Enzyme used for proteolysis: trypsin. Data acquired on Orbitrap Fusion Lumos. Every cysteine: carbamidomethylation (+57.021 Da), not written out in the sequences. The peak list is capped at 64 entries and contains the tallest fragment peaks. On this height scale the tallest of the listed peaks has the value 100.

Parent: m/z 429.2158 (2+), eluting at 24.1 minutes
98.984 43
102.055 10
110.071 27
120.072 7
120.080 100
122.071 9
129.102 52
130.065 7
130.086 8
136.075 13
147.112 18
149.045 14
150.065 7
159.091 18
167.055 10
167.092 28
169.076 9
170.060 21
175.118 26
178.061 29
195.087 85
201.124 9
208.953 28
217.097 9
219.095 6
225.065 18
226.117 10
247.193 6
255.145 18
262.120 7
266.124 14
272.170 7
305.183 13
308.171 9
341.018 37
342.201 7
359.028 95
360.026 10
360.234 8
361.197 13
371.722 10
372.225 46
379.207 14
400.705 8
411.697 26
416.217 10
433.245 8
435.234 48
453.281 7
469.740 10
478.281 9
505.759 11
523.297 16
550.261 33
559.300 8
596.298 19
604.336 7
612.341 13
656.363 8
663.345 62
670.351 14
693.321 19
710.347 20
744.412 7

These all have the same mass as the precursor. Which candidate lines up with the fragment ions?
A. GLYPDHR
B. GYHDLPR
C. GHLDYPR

C, GHLDYPR. Matched b and y ions by option: 2 for A, 3 for B and 8 for C.

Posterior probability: 0.99
What each peak is: [(110.07, "immonium H"), (136.08, "immonium Y"), (167.09, "a2"), (175.12, "y1"), (195.09, "b2"), (255.15, "y2-NH3"), (272.17, "y2"), (308.17, "b3"), (400.71, "y6^2"), (435.23, "y3"), (550.26, "y4"), (663.35, "y5")]